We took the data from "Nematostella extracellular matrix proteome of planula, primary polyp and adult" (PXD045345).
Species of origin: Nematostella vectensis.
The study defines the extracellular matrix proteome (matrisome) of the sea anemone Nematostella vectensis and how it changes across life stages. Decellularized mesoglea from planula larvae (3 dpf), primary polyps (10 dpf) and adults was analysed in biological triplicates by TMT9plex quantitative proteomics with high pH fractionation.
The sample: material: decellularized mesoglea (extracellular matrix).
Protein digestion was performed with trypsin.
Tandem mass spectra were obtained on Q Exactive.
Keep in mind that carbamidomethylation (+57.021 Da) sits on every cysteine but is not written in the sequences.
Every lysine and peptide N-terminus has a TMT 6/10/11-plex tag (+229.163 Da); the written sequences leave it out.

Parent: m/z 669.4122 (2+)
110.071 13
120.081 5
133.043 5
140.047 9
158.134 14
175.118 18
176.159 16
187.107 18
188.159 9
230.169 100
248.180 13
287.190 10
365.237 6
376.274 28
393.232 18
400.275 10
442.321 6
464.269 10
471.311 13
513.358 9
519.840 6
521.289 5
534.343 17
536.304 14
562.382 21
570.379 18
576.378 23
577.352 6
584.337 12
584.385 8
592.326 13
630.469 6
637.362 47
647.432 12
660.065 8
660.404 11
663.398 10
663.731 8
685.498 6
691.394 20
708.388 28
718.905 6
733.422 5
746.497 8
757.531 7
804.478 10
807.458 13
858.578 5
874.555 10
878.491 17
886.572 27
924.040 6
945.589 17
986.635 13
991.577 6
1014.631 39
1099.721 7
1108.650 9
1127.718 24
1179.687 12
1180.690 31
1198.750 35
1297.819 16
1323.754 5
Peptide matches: {"YAGAVIGTK": "high"}
PTMs: only the fixed ones
Precursor mass error: -1.6 ppm
Explained intensity: 31%
Bonds covered: 7 of 8
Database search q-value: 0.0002
Protein match: K Homology domain-containing protein (NEMVEDRAFT_v1g247556, A7SUX0)
Measured neutral mass: 1336.810 Da
Order taken from the database: G7-T8
Identified fragments:
230.169 → intact tag
365.237 → a1
376.274 → y1
393.232 → b1
464.269 → b2
521.289 → b3
534.343 → y3
592.326 → b4
647.432 → y4
660.404 → prec-H2O++
663.398 → a5
691.394 → b5
746.497 → y5
804.478 → b6
874.555 → y7
945.589 → y8